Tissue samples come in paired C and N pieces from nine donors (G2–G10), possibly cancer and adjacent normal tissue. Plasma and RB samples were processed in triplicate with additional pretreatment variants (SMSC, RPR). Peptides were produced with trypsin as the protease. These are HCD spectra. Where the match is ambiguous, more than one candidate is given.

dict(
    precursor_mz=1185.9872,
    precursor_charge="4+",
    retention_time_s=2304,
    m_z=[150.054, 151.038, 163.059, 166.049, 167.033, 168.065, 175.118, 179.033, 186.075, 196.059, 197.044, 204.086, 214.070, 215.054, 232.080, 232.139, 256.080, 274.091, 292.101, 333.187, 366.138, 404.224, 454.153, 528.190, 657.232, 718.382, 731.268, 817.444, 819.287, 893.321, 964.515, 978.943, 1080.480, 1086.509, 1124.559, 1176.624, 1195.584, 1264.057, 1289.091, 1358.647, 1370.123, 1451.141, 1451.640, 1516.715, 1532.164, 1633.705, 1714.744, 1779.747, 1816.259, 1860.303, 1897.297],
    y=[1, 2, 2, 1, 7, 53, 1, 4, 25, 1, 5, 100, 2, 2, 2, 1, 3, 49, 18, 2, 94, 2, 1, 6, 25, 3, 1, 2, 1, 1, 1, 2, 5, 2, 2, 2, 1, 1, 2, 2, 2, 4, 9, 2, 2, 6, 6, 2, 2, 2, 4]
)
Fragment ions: none
Proposed peptides: no peptide assigned
Measured neutral mass: 4739.920 Da